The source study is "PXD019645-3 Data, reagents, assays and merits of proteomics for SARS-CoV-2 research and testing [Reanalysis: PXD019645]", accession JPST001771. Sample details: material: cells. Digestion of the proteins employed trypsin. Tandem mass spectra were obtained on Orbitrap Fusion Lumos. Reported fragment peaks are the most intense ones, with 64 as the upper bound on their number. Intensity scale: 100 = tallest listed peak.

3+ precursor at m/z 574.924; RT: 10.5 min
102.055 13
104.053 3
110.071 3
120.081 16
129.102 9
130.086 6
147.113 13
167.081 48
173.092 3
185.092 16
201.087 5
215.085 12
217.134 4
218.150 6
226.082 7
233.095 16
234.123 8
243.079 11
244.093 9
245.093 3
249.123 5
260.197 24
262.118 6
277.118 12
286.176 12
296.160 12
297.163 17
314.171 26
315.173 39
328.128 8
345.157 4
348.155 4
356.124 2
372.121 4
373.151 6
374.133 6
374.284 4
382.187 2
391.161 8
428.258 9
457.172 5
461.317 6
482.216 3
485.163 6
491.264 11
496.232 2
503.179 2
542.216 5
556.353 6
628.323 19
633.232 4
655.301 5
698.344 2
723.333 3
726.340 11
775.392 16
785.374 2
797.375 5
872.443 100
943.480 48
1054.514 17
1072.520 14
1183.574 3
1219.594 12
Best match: EMENFEAPFHC(cam)LAK (confidence 0.99)
PTMs: carbamidomethylation on C11; Formula: C76H111N19O23S2; Monoisotopic mass: 1721.7542 Da; Matched intensity: 61%; Cleavages seen: 9 of 13; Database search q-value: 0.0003; Order not fixed by the main ion series: E1-N4, C11-L12
Ion assignments: 102.055 = a(1) | 104.053 = imm M | 110.071 = imm H | 120.081 = imm F | 129.102 = y(1)-H2O | 130.086 = y(1)-NH3 | 147.113 = y(1) | 173.092 = int EA-CO | 201.087 = int EA | 218.150 = y(2) | 226.082 = int EN-H2O | 233.095 = a(2) | 234.123 = int NF-CO | 243.079 = b(2)-H2O | 244.093 = int EN | 249.123 = int FE-CO | 262.118 = int NF | 277.118 = int FE | 345.157 = int C(cam)LA | 348.155 = int FEA | 372.121 = b(3)-H2O | 373.151 = int ENF-H2O | 382.187 = int PFH | 391.161 = int ENF | 482.216 = int HC(cam)LA | 491.264 = y(4) | 542.216 = int PFHC(cam) | 628.323 = y(5) | 633.232 = b(5)-H2O | 655.301 = int PFHC(cam)L | 723.333 = y(12)-NH3++ | 726.340 = int PFHC(cam)LA | 775.392 = y(6) | 872.443 = y(7) | 943.480 = y(8) | 1054.514 = y(9)-H2O | 1072.520 = y(9) | 1219.594 = y(10)